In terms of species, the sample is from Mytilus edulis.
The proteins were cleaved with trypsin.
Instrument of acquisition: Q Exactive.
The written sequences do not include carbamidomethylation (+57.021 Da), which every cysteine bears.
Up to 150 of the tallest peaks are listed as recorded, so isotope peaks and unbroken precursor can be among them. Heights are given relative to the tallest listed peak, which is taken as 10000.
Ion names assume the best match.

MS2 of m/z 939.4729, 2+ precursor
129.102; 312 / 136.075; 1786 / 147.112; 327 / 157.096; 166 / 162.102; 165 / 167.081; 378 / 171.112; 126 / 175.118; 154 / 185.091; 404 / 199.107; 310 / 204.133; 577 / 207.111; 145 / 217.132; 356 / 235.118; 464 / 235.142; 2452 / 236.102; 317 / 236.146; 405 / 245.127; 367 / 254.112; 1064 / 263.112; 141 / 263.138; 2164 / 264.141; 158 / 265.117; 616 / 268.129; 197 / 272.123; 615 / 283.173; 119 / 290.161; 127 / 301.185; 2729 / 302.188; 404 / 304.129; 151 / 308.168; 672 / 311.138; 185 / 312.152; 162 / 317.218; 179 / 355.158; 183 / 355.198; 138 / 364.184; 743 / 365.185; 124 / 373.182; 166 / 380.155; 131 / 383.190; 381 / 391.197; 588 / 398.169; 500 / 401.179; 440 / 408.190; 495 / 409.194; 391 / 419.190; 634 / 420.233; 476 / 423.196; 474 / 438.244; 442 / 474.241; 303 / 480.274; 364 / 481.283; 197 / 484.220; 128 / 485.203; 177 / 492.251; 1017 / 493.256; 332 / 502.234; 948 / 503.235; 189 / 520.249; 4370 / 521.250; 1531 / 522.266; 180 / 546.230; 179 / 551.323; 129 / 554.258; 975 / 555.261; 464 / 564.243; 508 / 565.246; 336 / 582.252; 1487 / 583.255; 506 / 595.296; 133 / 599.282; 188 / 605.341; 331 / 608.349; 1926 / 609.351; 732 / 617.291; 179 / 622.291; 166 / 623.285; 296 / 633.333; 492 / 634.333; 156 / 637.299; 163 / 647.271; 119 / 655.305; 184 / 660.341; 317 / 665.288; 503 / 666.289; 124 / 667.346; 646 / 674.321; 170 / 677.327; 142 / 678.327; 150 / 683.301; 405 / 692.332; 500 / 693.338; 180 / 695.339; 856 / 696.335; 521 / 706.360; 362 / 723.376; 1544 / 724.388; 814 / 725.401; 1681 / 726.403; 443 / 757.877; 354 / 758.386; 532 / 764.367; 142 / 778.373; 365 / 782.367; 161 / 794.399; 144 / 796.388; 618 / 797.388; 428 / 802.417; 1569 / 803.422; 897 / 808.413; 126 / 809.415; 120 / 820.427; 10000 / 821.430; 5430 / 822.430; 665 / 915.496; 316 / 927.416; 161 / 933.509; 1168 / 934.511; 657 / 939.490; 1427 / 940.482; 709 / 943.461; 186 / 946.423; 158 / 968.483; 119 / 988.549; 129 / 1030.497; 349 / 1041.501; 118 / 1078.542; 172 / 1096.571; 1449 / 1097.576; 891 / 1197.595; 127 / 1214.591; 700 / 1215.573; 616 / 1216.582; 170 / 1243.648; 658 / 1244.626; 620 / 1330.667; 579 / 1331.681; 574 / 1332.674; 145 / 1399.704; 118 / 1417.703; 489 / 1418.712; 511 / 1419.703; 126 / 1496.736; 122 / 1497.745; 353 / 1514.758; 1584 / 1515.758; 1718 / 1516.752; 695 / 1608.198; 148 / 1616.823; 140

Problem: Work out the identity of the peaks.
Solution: 147.112: y1 | 204.133: y2 | 301.185: y3 | 438.244: y4 | 551.323: y5 | 608.349: y6 | 723.376: y7 | 820.427: y8 | 933.509: y9 | 1096.571: y10 | 1243.648: y11 | 1330.667: y12 | 1417.703: y13 | 1514.758: y14 | 757.877: y14^2 | 263.138: b2 | 364.184: b3 | 782.367: b7 | 129.102: y1-18 | 283.173: y3-18 | 420.233: y4-18 | 1399.704: y13-18 | 1496.736: y14-18 | 245.127: b2-18 | 617.291: b6-18 | 927.416: b8-18 | 235.142: a2 | 157.096: int(PS-28) | 167.081: int(PS-18) | 171.112: int(GL) | 185.091: int(PS) | 199.107: int(TP) | 235.118: int(HP) | 254.112: int(PSS-18) | 265.117: int(YT) | 272.123: int(PSS) | 308.168: int(GLH) | 311.138: int(FY) | 383.190: int(IPN[Deamidated]G) | 398.169: int(SFY) | 419.190: int(PSSF) | 423.196: int(N[Deamidated]GLH) | 485.203: int(SSFY) | 520.249: int(PN[Deamidated]GLH) | 582.252: int(PSSFY) | 695.339: int(PSSFYI) | 136.075: imm Y | 236.146: a2 iso1 | 264.141: b2 iso1 | 302.188: y3 iso1 | 365.185: b3 iso1 | 521.250: int(PN[Deamidated]GLH) iso1 | 583.255: int(PSSFY) iso1 | 609.351: y6 iso1 | 821.430: y8 iso1 | 822.430: y8 iso2 | 934.511: y9 iso1 | 1097.576: y10 iso1 | 1331.681: y12 iso1 | 1332.674: y12 iso2 | 1418.712: y13 iso1 | 1515.758: y14 iso1 | 1516.752: y14 iso2

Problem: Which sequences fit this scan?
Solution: VYTPSSFYIPN[Deamidated]GLHPGK
Confidence: 99%
Not ruled out: -

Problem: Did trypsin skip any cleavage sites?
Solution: None present.